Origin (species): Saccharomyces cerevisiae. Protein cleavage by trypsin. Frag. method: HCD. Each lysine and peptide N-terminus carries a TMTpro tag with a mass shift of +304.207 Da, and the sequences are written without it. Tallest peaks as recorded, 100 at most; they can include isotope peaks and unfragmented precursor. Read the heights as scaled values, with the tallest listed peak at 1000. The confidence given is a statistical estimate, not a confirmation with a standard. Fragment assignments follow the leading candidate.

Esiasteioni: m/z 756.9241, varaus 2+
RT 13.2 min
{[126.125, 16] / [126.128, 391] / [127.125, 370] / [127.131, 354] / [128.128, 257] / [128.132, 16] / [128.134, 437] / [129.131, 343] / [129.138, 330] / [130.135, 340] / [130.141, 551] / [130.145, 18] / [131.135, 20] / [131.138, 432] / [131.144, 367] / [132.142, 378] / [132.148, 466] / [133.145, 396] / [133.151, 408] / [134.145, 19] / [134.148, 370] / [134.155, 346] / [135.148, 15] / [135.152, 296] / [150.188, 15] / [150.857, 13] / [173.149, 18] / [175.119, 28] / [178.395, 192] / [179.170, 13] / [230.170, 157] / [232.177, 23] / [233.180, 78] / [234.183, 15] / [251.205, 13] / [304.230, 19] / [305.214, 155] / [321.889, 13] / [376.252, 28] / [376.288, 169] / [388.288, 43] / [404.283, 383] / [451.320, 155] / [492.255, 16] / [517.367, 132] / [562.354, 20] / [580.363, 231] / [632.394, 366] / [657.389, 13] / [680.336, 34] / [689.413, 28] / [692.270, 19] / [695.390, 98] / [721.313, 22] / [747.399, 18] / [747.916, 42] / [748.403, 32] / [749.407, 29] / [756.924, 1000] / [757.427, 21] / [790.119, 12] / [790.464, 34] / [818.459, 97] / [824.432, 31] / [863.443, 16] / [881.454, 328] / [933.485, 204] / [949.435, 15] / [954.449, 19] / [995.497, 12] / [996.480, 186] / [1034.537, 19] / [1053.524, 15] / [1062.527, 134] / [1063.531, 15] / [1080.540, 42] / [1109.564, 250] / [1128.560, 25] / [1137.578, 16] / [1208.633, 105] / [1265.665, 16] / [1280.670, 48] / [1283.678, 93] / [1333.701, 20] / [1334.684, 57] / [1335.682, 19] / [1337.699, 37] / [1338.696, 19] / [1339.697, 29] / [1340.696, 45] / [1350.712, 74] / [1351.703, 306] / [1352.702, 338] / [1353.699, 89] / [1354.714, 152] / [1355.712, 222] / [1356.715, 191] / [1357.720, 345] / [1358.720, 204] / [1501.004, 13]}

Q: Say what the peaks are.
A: 451.320: y1, 580.363: y2, 695.390: y3, 824.432: y4, 881.454: y5, 996.480: y6, 1109.564: y7, 404.283: b1, 517.367: b2, 632.394: b3, 689.413: b4, 818.459: b5, 933.485: b6, 1062.527: b7, 562.354: y2-H2O, 863.443: y5-H2O, 376.288: a1, 790.464: a5, 1034.537: a7, 747.916: prec-H2O 2+, 756.924: prec 2+, 305.214: cleaved tag, 126.125: reporter, 126.128: reporter, 127.125: reporter, 127.131: reporter, 128.128: reporter, 128.132: reporter, 128.134: reporter, 129.131: reporter, 129.138: reporter, 130.135: reporter, 130.141: reporter, 130.145: reporter, 131.135: reporter, 131.138: reporter, 131.144: reporter, 132.142: reporter, 132.148: reporter, 133.145: reporter, 133.151: reporter, 134.145: reporter, 134.148: reporter, 134.155: reporter, 135.148: reporter, 135.152: reporter, 757.427: prec 2+ iso1, 1063.531: b7 iso1

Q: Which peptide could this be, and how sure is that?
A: VIDGEDEK
ID confidence: firm